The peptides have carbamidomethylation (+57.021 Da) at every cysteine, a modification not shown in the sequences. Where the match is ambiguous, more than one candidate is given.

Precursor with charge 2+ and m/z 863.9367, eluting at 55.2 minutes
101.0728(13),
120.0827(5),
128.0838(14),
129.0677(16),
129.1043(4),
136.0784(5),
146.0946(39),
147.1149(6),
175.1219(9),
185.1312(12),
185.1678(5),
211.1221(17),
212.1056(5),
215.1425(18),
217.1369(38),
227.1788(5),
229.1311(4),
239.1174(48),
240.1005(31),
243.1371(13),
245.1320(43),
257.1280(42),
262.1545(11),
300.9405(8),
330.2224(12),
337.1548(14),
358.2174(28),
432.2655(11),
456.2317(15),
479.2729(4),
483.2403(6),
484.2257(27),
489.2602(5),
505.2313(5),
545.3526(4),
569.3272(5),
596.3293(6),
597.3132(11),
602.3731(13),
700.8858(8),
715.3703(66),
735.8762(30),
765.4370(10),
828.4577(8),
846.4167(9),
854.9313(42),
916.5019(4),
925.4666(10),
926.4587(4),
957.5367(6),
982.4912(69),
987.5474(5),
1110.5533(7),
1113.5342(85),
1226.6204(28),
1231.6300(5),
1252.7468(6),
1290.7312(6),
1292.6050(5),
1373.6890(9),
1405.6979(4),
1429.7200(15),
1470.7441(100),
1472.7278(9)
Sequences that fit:
- QQPFIMGCYGLGISR: 0.99
Calculated mass: 1725.8331 Da; Backbone bonds with an ion: 12 of 14; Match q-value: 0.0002; From protein: Proline--tRNA ligase (proS, A0A2X0R1A9); Protein's organism: Brochothrix thermosphacta; Residues the ladder does not order: G12-I13
Fragment matches: y13 1470.7441; y10 1113.5342; y9 982.4912; b2-H2O 239.1174; internal-PF 245.1320; b2 257.1280; prec-H2O++ 854.9313; internal-PF-CO 217.1369; b2-NH3 240.1005; y13++ 735.8762; y11 1226.6204; y3-NH3 358.2174; b4-NH3 484.2257; b3-NH3 337.1548; y6 602.3731; a1 101.0728; y4 432.2655; y2 262.1545; b5-NH3 597.3132; y7 765.4370; y8 925.4666; y1 175.1219; y12 1373.6890; b4-H2O 483.2403; b5-H2O 596.3293; immonium F 120.0827; internal-PFIM 489.2602; immonium Y 136.0784; y5 545.3526; a2 229.1311

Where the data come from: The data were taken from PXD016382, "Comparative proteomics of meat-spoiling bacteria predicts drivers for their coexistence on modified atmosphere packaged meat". The sample: material: bacterial cells; medium: meat simulation medium; time: exponential growth phase. The digesting enzyme was trypsin. These are HCD spectra acquired on Q Exactive HF-X.